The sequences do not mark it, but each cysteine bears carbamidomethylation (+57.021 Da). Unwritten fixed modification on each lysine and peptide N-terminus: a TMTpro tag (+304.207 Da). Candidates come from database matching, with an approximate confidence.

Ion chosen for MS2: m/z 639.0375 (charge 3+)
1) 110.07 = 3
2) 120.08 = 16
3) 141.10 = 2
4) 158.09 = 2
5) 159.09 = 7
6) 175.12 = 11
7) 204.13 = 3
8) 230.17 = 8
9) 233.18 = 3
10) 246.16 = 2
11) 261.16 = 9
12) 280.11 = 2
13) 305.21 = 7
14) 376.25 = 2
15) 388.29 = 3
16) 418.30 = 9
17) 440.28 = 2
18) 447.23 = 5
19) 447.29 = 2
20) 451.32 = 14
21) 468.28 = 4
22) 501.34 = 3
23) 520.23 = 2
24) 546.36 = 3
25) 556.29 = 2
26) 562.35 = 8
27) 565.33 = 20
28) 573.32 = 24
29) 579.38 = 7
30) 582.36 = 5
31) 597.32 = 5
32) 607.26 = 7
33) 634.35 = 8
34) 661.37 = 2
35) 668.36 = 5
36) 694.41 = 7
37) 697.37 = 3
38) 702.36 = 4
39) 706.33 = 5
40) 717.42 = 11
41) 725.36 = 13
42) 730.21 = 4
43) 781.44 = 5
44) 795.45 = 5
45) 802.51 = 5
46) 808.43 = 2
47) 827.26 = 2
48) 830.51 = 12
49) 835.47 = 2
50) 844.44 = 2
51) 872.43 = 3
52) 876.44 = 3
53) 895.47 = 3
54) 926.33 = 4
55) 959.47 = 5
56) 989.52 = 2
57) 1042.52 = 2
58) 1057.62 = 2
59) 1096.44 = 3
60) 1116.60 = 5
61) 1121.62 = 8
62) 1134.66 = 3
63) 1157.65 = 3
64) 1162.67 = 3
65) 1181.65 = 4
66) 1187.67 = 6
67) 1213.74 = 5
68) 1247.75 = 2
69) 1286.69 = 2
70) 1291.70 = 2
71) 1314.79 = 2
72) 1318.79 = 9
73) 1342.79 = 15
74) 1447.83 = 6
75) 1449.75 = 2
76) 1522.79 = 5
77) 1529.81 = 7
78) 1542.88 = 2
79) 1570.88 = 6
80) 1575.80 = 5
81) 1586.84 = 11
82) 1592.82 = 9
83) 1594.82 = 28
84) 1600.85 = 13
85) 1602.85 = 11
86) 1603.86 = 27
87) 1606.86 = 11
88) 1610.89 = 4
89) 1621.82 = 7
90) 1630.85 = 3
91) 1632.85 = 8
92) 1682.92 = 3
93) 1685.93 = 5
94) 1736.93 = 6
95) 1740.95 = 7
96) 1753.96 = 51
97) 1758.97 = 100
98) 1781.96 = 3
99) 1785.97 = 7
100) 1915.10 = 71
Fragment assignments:
175.12: y1
246.16: y2
573.32: y5
702.36: y6
1134.66: y7
1247.75: y8
1318.79: y9
1447.83: y10
468.28: b1
597.32: b2
668.36: b3
781.44: b4
1213.74: b5
1342.79: b6
1570.88: b8
835.47: b9 2+
158.09: y1-NH3
556.29: y5-NH3
440.28: a1
1314.79: a6
1542.88: a8
1915.10: parent
305.21: intact tag
Rank 1: YEALKEPMVAR, probability 0.99
Mods: only the fixed ones
Monoisotopic mass: 1914.0894 Da
Precursor error: +0.7 ppm
Intensity explained: 24%
Backbone bonds with an ion: 9 of 10
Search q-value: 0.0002
Neutral mass: 1914.091 Da

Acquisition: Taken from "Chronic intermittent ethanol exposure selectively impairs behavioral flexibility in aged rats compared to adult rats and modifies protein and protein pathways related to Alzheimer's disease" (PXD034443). The sample derives from Rattus norvegicus. Sample conditions: material: hippocampus; time: young adult (8 weeks old at start); tmt mix: ethanol gavage and water gavage rats; fraction: 8. The digest was prepared with trypsin. For these measurements the instrument was Q Exactive HF.